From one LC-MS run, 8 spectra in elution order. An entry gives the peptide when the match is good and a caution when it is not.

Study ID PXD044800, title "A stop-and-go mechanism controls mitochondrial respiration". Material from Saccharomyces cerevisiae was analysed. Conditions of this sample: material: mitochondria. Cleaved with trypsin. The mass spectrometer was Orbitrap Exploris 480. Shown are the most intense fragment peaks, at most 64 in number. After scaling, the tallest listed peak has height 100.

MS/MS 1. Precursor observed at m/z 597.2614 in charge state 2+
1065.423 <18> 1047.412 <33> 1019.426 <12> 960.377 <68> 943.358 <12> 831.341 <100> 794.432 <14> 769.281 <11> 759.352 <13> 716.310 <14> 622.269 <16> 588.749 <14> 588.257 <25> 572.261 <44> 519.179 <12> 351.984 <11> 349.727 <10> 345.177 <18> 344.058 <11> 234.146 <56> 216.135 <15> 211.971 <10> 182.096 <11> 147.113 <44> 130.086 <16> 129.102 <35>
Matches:
1) RWNN[+0.9840]GSDESK 99%
Modified residues: deamidation on N4; Precursor mass error: -2.2 ppm
Interpreted peaks:
1065.423 <18>(?) 1047.412 <33>(b(9)) 1019.426 <12>(?) 960.377 <68>(b(8)) 943.358 <12>(b(8)-NH3) 831.341 <100>(b(7)) 794.432 <14>(?) 769.281 <11>(?) 759.352 <13>(?) 716.310 <14>(b(6)) 622.269 <16>(y(6)) 588.749 <14>(parent-NH3^2) 588.257 <25>(parent-H2O^2) 572.261 <44>(b(4)) 519.179 <12>(?) 351.984 <11>(?) 349.727 <10>(?) 345.177 <18>(y(3)-H2O) 344.058 <11>(?) 234.146 <56>(y(2)) 216.135 <15>(y(2)-H2O) 211.971 <10>(?) 182.096 <11>(?) 147.113 <44>(y(1)) 130.086 <16>(y(1)-NH3) 129.102 <35>(y(1)-H2O)

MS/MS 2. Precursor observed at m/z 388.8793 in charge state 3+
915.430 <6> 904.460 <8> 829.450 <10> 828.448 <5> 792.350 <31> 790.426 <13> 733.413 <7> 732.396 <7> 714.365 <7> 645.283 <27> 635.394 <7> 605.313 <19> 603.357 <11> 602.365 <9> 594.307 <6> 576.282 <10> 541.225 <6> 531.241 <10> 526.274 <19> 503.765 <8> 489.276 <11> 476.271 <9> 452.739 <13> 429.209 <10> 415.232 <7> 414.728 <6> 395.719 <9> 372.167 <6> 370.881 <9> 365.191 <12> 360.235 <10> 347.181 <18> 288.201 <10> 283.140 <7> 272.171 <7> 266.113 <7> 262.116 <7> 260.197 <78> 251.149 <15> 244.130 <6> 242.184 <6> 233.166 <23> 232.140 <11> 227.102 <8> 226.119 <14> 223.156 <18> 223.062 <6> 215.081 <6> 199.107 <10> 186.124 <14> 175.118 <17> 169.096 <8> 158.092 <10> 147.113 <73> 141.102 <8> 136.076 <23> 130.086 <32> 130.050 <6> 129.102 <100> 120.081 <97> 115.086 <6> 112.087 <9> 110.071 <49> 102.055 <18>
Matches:
1) LFNK[+57.0215]ETDIK 75%
2) none of these 25%
Interpreted peaks:
915.430 <6>(?) 904.460 <8>(?) 829.450 <10>(?) 828.448 <5>(?) 792.350 <31>(?) 790.426 <13>(y(6)) 733.413 <7>(?) 732.396 <7>(?) 714.365 <7>(?) 645.283 <27>(?) 635.394 <7>(?) 605.313 <19>(y(5)) 603.357 <11>(?) 602.365 <9>(?) 594.307 <6>(?) 576.282 <10>(?) 541.225 <6>(?) 531.241 <10>(internal-K[+57.0215]ETD) 526.274 <19>(y(8)^2) 503.765 <8>(?) 489.276 <11>(?) 476.271 <9>(y(4)) 452.739 <13>(y(7)^2) 429.209 <10>(internal-NK[+57.0215]E) 415.232 <7>(?) 414.728 <6>(?) 395.719 <9>(y(6)^2) 372.167 <6>(?) 370.881 <9>(?) 365.191 <12>(?) 360.235 <10>(?) 347.181 <18>(?) 288.201 <10>(?) 283.140 <7>(?) 272.171 <7>(?) 266.113 <7>(?) 262.116 <7>(?) 260.197 <78>(y(2)) 251.149 <15>(?) 244.130 <6>(?) 242.184 <6>(y(2)-H2O) 233.166 <23>(a(2)) 232.140 <11>(?) 227.102 <8>(?) 226.119 <14>(?) 223.156 <18>(?) 223.062 <6>(?) 215.081 <6>(?) 199.107 <10>(?) 186.124 <14>(?) 175.118 <17>(?) 169.096 <8>(?) 158.092 <10>(?) 147.113 <73>(y(1)) 141.102 <8>(?) 136.076 <23>(?) 130.086 <32>(y(1)-NH3) 130.050 <6>(?) 129.102 <100>(y(1)-H2O) 120.081 <97>(imm. F) 115.086 <6>(?) 112.087 <9>(?) 110.071 <49>(?) 102.055 <18>(imm. E)

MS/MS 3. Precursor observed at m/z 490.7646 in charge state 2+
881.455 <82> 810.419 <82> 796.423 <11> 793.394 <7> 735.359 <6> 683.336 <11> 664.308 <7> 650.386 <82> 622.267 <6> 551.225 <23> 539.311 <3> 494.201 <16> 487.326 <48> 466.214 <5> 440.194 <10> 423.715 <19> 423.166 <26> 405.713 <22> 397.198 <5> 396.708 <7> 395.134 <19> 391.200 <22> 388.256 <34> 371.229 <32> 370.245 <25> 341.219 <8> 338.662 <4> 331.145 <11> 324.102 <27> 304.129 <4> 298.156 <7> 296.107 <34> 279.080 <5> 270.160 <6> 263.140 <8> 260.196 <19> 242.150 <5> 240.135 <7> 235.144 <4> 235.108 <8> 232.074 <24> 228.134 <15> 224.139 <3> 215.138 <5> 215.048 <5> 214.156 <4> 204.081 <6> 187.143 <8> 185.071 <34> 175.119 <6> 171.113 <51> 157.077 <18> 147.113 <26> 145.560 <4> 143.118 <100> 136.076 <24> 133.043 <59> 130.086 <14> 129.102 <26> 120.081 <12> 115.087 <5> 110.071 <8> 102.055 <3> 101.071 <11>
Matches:
1) VAC[+57.0215]YVQLK 99%
Modified residues: carbamidomethylation on C3; Precursor mass error: -1.5 ppm; Specificity: one end was not made by the enzyme
Interpreted peaks:
881.455 <82>(y(7)) 810.419 <82>(y(6)) 796.423 <11>(?) 793.394 <7>(y(6)-NH3) 735.359 <6>(?) 683.336 <11>(?) 664.308 <7>(?) 650.386 <82>(y(5)) 622.267 <6>(?) 551.225 <23>(internal-C[+57.0215]YVQ) 539.311 <3>(?) 494.201 <16>(b(4)) 487.326 <48>(y(4)) 466.214 <5>(a(4)) 440.194 <10>(?) 423.715 <19>(?) 423.166 <26>(?) 405.713 <22>(y(6)^2) 397.198 <5>(y(6)-NH3^2) 396.708 <7>(?) 395.134 <19>(?) 391.200 <22>(internal-YVQ) 388.256 <34>(y(3)) 371.229 <32>(y(3)-NH3) 370.245 <25>(y(3)-H2O) 341.219 <8>(internal-VQL) 338.662 <4>(?) 331.145 <11>(b(3)) 324.102 <27>(internal-C[+57.0215]Y) 304.129 <4>(?) 298.156 <7>(?) 296.107 <34>(internal-C[+57.0215]Y-CO) 279.080 <5>(?) 270.160 <6>(?) 263.140 <8>(internal-YV) 260.196 <19>(y(2)) 242.150 <5>(internal-QL) 240.135 <7>(?) 235.144 <4>(internal-YV-CO) 235.108 <8>(?) 232.074 <24>(internal-AC[+57.0215]) 228.134 <15>(internal-VQ) 224.139 <3>(?) 215.138 <5>(?) 215.048 <5>(?) 214.156 <4>(internal-QL-CO) 204.081 <6>(internal-AC[+57.0215]-CO) 187.143 <8>(?) 185.071 <34>(?) 175.119 <6>(?) 171.113 <51>(b(2)) 157.077 <18>(?) 147.113 <26>(y(1)) 145.560 <4>(?) 143.118 <100>(a(2)) 136.076 <24>(imm. Y) 133.043 <59>(imm. C(cam)) 130.086 <14>(y(1)-NH3) 129.102 <26>(y(1)-H2O) 120.081 <12>(?) 115.087 <5>(?) 110.071 <8>(?) 102.055 <3>(?) 101.071 <11>(imm. Q)

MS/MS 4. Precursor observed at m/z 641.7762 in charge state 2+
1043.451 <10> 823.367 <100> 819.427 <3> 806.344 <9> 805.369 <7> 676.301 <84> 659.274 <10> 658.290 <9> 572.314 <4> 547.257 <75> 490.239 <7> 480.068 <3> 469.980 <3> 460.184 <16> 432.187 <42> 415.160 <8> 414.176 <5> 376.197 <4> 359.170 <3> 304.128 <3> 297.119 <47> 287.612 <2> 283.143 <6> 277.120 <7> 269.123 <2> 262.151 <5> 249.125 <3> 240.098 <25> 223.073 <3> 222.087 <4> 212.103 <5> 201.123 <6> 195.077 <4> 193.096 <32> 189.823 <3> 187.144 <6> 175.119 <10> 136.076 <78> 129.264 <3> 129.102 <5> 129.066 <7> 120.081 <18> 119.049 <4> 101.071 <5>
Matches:
1) [-18.0106]-EQGYFEGNNSR 75%
2) none of these 25%
Interpreted peaks:
1043.451 <10>(y(9)) 823.367 <100>(y(7)) 819.427 <3>(?) 806.344 <9>(y(7)-NH3) 805.369 <7>(y(7)-H2O) 676.301 <84>(y(6)) 659.274 <10>(y(6)-NH3) 658.290 <9>(y(6)-H2O) 572.314 <4>(?) 547.257 <75>(y(5)) 490.239 <7>(y(4)) 480.068 <3>(?) 469.980 <3>(?) 460.184 <16>(b(4)) 432.187 <42>(a(4)) 415.160 <8>(internal-EGNN) 414.176 <5>(?) 376.197 <4>(y(3)) 359.170 <3>(y(3)-NH3) 304.128 <3>(?) 297.119 <47>(b(3)) 287.612 <2>(?) 283.143 <6>(?) 277.120 <7>(internal-FE) 269.123 <2>(a(3)) 262.151 <5>(y(2)) 249.125 <3>(internal-FE-CO) 240.098 <25>(b(2)) 223.073 <3>(b(2)-NH3) 222.087 <4>(b(2)-H2O) 212.103 <5>(a(2)) 201.123 <6>(?) 195.077 <4>(?) 193.096 <32>(?) 189.823 <3>(?) 187.144 <6>(?) 175.119 <10>(y(1)) 136.076 <78>(imm. Y) 129.264 <3>(?) 129.102 <5>(?) 129.066 <7>(?) 120.081 <18>(imm. F) 119.049 <4>(?) 101.071 <5>(imm. Q)

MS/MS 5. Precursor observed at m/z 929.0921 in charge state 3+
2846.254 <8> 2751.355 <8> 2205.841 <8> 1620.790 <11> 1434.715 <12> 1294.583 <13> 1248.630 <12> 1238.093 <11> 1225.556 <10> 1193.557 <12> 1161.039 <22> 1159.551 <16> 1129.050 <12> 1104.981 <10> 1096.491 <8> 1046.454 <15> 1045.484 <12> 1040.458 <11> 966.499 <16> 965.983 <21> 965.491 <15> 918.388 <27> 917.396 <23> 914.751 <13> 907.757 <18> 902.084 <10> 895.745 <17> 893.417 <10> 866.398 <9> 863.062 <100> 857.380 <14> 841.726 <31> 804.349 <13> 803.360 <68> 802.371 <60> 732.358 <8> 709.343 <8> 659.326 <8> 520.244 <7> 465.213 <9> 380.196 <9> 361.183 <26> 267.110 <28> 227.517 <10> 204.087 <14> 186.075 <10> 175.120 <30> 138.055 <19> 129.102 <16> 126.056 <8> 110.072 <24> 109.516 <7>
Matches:
1) TPHEIQEAN[+0.9840]SVDM[+15.9949]SALKDPQTDADR 60%
2) TPHEIQ[+0.9840]EANSVDM[+15.9949]SALKDPQTDADR 10%
3) TPHEIQEANSVDM[+15.9949]SALKDPQ[+0.9840]TDADR 5%
4) none of these 25%
The doubt is over which residue is modified.
Interpreted peaks (best match):
2846.254 <8>(?) 2751.355 <8>(?) 2205.841 <8>(?) 1620.790 <11>(?) 1434.715 <12>(?) 1294.583 <13>(?) 1248.630 <12>(?) 1238.093 <11>(?) 1225.556 <10>(y(22)^2) 1193.557 <12>(y(22)-CH4SO^2) 1161.039 <22>(y(21)^2) 1159.551 <16>(?) 1129.050 <12>(?) 1104.981 <10>(?) 1096.491 <8>(b(20)-NH3^2) 1046.454 <15>(?) 1045.484 <12>(y(9)) 1040.458 <11>(y(19)^2) 966.499 <16>(?) 965.983 <21>(?) 965.491 <15>(?) 918.388 <27>(?) 917.396 <23>(y(8)) 914.751 <13>(?) 907.757 <18>(parent-CH4SO^3) 902.084 <10>(?) 895.745 <17>(?) 893.417 <10>(?) 866.398 <9>(?) 863.062 <100>(y(23)^3) 857.380 <14>(?) 841.726 <31>(?) 804.349 <13>(?) 803.360 <68>(?) 802.371 <60>(y(7)) 732.358 <8>(y(13)^2) 709.343 <8>(?) 659.326 <8>(?) 520.244 <7>(?) 465.213 <9>(b(4)) 380.196 <9>(internal-HEI) 361.183 <26>(y(3)) 267.110 <28>(?) 227.517 <10>(?) 204.087 <14>(?) 186.075 <10>(?) 175.120 <30>(y(1)) 138.055 <19>(?) 129.102 <16>(?) 126.056 <8>(?) 110.072 <24>(imm. H) 109.516 <7>(?)

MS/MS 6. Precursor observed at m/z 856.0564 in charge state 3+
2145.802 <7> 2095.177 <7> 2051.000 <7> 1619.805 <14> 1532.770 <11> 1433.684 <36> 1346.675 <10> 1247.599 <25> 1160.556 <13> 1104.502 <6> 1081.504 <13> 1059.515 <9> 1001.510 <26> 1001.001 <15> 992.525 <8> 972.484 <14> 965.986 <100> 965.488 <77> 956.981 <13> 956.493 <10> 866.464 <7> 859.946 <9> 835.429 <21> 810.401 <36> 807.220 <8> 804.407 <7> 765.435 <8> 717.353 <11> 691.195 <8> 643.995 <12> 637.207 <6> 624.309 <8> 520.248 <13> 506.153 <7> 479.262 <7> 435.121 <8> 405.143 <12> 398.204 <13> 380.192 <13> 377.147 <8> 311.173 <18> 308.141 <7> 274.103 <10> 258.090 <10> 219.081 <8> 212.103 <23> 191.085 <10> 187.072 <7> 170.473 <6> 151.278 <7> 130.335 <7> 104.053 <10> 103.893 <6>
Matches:
1) MSGEC[+57.0215]APN[+0.9840]VSVSVSTSHTTISGGGSR 75%
2) MSGEC[+57.0215]APNVSVSVSTSHTTISGGGSR via the M+1 peak 10%
3) none of these 15%
The extra dalton could be deamidation or an isotope peak.
Interpreted peaks (best match):
2145.802 <7>(?) 2095.177 <7>(?) 2051.000 <7>(?) 1619.805 <14>(y(17)) 1532.770 <11>(y(16)) 1433.684 <36>(y(15)) 1346.675 <10>(y(14)) 1247.599 <25>(y(13)) 1160.556 <13>(y(12)) 1104.502 <6>(?) 1081.504 <13>(y(22)^2) 1059.515 <9>(y(11)) 1001.510 <26>(y(21)^2) 1001.001 <15>(?) 992.525 <8>(?) 972.484 <14>(y(10)) 965.986 <100>(y(20)^2) 965.488 <77>(?) 956.981 <13>(y(20)-H2O^2) 956.493 <10>(?) 866.464 <7>(?) 859.946 <9>(y(18)^2) 835.429 <21>(y(9)) 810.401 <36>(y(17)^2) 807.220 <8>(?) 804.407 <7>(?) 765.435 <8>(?) 717.353 <11>(y(15)^2) 691.195 <8>(?) 643.995 <12>(?) 637.207 <6>(?) 624.309 <8>(y(13)^2) 520.248 <13>(y(6)) 506.153 <7>(?) 479.262 <7>(?) 435.121 <8>(?) 405.143 <12>(b(4)) 398.204 <13>(?) 380.192 <13>(?) 377.147 <8>(a(4)) 311.173 <18>(?) 308.141 <7>(?) 274.103 <10>(internal-SGE) 258.090 <10>(b(3)-H2O) 219.081 <8>(b(2)) 212.103 <23>(?) 191.085 <10>(a(2)) 187.072 <7>(internal-GE) 170.473 <6>(?) 151.278 <7>(?) 130.335 <7>(?) 104.053 <10>(imm. M) 103.893 <6>(?)

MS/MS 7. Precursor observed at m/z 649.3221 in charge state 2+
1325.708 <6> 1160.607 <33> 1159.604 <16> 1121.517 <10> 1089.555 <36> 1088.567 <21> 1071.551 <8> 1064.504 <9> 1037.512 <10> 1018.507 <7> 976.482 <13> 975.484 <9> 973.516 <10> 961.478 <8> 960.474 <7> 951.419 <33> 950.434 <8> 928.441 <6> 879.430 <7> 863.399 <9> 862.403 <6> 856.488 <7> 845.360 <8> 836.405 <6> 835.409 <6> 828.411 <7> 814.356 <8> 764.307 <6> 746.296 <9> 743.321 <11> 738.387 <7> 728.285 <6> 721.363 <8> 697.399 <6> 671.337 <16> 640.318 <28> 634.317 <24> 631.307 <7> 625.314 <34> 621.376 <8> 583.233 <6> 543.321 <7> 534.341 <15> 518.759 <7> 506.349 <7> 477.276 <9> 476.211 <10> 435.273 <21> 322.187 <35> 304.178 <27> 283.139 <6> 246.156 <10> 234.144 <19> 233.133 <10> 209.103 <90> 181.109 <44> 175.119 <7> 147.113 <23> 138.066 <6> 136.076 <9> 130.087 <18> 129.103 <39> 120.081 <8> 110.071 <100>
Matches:
1) HALIVYDDLSK, carrying an aluminium ion in place of three protons (+23.958 Da) at an undetermined site 90%
Interpreted peaks:
1325.708 <6>(?) 1160.607 <33>(?) 1159.604 <16>(?) 1121.517 <10>(?) 1089.555 <36>(y(9)) 1088.567 <21>(?) 1071.551 <8>(y(9)-H2O) 1064.504 <9>(b(9)) 1037.512 <10>(?) 1018.507 <7>(?) 976.482 <13>(?) 975.484 <9>(?) 973.516 <10>(?) 961.478 <8>(?) 960.474 <7>(?) 951.419 <33>(b(8)) 950.434 <8>(?) 928.441 <6>(?) 879.430 <7>(?) 863.399 <9>(?) 862.403 <6>(?) 856.488 <7>(?) 845.360 <8>(y(7)-H2O) 836.405 <6>(b(7)) 835.409 <6>(?) 828.411 <7>(?) 814.356 <8>(?) 764.307 <6>(y(6)) 746.296 <9>(y(6)-H2O) 743.321 <11>(?) 738.387 <7>(?) 728.285 <6>(?) 721.363 <8>(?) 697.399 <6>(b(6)) 671.337 <16>(?) 640.318 <28>(parent-H2O^2) 634.317 <24>(?) 631.307 <7>(?) 625.314 <34>(?) 621.376 <8>(?) 583.233 <6>(y(5)-H2O) 543.321 <7>(?) 534.341 <15>(b(5)) 518.759 <7>(?) 506.349 <7>(a(5)) 477.276 <9>(?) 476.211 <10>(b(8)^2) 435.273 <21>(b(4)) 322.187 <35>(b(3)) 304.178 <27>(b(3)-H2O) 283.139 <6>(?) 246.156 <10>(?) 234.144 <19>(y(2)) 233.133 <10>(?) 209.103 <90>(b(2)) 181.109 <44>(a(2)) 175.119 <7>(?) 147.113 <23>(y(1)) 138.066 <6>(?) 136.076 <9>(imm. Y) 130.087 <18>(y(1)-NH3) 129.103 <39>(y(1)-H2O) 120.081 <8>(?) 110.071 <100>(imm. H)

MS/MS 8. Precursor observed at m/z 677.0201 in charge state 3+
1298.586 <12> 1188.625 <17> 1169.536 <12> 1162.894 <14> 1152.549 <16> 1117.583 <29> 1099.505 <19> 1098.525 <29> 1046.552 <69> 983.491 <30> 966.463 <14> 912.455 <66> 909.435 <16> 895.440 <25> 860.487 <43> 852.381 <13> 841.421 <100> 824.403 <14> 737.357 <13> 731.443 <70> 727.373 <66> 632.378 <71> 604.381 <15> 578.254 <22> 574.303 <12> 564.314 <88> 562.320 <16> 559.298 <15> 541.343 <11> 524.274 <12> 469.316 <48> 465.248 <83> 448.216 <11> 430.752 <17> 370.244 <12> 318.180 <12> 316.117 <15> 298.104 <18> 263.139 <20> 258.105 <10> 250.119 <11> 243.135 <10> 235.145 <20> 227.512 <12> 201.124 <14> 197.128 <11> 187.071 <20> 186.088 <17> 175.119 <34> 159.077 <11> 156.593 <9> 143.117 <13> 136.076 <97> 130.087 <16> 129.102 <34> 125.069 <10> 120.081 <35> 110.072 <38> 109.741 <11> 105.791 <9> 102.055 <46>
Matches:
1) KGALVYVEADAANYVFE[+14.0157]R 90%
Modified residues: methylation on E17; Precursor mass error: +3.4 ppm
Interpreted peaks:
1298.586 <12>(y(11)) 1188.625 <17>(b(12)) 1169.536 <12>(y(10)) 1162.894 <14>(?) 1152.549 <16>(y(10)-NH3) 1117.583 <29>(b(11)) 1099.505 <19>(?) 1098.525 <29>(y(9)) 1046.552 <69>(b(10)) 983.491 <30>(y(8)) 966.463 <14>(y(8)-NH3) 912.455 <66>(y(7)) 909.435 <16>(?) 895.440 <25>(y(7)-NH3) 860.487 <43>(b(8)) 852.381 <13>(?) 841.421 <100>(y(6)) 824.403 <14>(y(6)-NH3) 737.357 <13>(?) 731.443 <70>(b(7)) 727.373 <66>(y(5)) 632.378 <71>(b(6)) 604.381 <15>(a(6)) 578.254 <22>(?) 574.303 <12>(?) 564.314 <88>(y(4)) 562.320 <16>(?) 559.298 <15>(b(11)^2) 541.343 <11>(?) 524.274 <12>(?) 469.316 <48>(b(5)) 465.248 <83>(y(3)) 448.216 <11>(y(3)-NH3) 430.752 <17>(b(8)^2) 370.244 <12>(b(4)) 318.180 <12>(y(2)) 316.117 <15>(?) 298.104 <18>(?) 263.139 <20>(internal-VY) 258.105 <10>(?) 250.119 <11>(?) 243.135 <10>(?) 235.145 <20>(internal-VY-CO) 227.512 <12>(?) 201.124 <14>(?) 197.128 <11>(?) 187.071 <20>(internal-AD) 186.088 <17>(internal-AN) 175.119 <34>(y(1)) 159.077 <11>(internal-AD-CO) 156.593 <9>(?) 143.117 <13>(?) 136.076 <97>(imm. Y) 130.087 <16>(?) 129.102 <34>(?) 125.069 <10>(?) 120.081 <35>(b(3)-H2O^2) 110.072 <38>(?) 109.741 <11>(?) 105.791 <9>(?) 102.055 <46>(imm. E)